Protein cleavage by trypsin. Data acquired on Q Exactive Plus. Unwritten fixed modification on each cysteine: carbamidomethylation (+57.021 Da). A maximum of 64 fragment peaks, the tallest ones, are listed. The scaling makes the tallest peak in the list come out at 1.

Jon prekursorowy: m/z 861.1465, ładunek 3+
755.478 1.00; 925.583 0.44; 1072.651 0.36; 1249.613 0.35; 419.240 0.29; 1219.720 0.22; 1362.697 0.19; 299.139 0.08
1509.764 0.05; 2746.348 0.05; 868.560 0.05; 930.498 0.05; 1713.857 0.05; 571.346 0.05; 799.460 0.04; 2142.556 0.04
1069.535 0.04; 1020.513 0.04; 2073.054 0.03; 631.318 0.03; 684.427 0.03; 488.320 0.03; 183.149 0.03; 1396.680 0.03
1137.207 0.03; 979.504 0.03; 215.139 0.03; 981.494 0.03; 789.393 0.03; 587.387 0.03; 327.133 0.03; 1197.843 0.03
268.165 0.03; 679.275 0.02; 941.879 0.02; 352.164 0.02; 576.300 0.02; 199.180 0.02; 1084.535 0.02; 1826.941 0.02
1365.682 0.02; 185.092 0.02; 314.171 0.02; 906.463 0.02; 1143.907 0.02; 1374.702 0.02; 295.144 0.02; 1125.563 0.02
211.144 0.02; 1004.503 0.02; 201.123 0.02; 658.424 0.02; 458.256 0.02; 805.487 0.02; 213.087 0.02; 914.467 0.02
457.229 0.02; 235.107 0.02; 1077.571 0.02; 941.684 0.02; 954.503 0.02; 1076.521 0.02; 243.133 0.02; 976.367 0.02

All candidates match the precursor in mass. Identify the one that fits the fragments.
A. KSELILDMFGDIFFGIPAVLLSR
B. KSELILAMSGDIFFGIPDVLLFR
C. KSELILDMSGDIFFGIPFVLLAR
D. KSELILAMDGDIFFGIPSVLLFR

Answer: A

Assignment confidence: 99%
Ion assignments: {"183.149": "IP-CO internal", "201.123": "LS internal", "211.144": "IP internal", "215.139": "EL-CO internal", "243.133": "EL internal", "268.165": "GIP internal", "295.144": "FF internal", "352.164": "FFG internal", "458.256": "b4", "488.320": "y4", "571.346": "b5", "587.387": "y5", "658.424": "y6", "684.427": "b6", "755.478": "y7", "799.460": "b7", "868.560": "y8", "925.583": "y9", "930.498": "b8", "1072.651": "y10", "1077.571": "b9", "1219.720": "y11", "1249.613": "b11", "1362.697": "b12", "1509.764": "b13", "1713.857": "b15", "1826.941": "b16"}